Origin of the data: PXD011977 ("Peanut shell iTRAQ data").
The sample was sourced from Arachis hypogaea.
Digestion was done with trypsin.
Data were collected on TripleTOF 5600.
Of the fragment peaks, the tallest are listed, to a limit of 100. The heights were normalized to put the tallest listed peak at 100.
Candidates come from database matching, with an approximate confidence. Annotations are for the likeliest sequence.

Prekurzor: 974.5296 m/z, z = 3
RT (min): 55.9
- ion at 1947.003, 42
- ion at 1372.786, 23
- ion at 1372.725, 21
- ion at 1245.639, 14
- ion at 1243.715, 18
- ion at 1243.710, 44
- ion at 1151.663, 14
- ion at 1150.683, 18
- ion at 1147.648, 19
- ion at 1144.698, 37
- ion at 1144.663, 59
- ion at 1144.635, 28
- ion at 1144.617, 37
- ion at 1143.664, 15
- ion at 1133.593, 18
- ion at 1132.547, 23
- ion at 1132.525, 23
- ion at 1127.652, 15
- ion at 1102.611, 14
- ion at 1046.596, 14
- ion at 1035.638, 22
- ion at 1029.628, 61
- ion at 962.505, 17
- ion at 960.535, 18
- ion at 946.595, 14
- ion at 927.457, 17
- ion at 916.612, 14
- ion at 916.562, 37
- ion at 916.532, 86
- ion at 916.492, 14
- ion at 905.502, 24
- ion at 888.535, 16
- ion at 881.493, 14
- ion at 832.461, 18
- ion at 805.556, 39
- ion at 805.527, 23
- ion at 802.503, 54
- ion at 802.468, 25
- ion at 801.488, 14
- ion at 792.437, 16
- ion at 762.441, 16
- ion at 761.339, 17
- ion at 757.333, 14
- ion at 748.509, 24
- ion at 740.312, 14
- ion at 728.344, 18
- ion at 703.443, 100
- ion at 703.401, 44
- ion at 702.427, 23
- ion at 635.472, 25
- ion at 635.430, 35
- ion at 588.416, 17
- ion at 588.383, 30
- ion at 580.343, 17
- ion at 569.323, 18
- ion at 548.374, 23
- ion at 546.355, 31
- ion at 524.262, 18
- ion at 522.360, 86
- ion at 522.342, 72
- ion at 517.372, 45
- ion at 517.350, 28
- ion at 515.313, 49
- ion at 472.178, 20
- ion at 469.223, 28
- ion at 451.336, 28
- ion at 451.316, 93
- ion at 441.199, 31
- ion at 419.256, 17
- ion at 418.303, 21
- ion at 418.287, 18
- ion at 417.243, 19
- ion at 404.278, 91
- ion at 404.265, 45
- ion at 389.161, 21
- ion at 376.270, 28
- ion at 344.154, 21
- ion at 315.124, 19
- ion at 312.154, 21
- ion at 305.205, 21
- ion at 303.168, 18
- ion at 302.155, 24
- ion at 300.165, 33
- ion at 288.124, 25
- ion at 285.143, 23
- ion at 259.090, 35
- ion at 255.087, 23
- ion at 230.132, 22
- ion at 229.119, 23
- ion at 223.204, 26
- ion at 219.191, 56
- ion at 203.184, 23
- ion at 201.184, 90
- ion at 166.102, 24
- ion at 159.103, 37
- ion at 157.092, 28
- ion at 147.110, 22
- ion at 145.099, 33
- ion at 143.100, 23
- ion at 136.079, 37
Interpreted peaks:
| m/z | ion |
|---|---|
| 451.316 | y1 |
| 522.360 | y2 |
| 635.430 | y3 |
| 748.509 | y4 |
| 805.556 | y5 |
| 1035.638 | y7 |
| 1150.683 | y8 |
| 404.278 | b1 |
| 517.372 | b2 |
| 588.416 | b3 |
| 703.443 | b4 |
| 802.503 | b5 |
| 916.532 | b6 |
| 1029.628 | b7 |
| 1143.664 | b8 |
| 916.562 | y6-H2O |
| 1133.593 | y8-NH3 |
| 881.493 | y14-NH3++ |
| 288.124 | int ESA |
Candidates:
* (itraq8)-VIADVNINVESAEIDTEGLIAK(itraq8) | near certain, 99%
Molecular formula: C114[13C]14H217N31[15N]2O43; Theoretical neutral mass: 2920.6218 Da; Explained intensity: 30%; Protein's organism: Arachis hypogaea; Precursor neutral mass: 2920.567 Da; Residues whose order the peaks leave open: V9-I14, T16-E17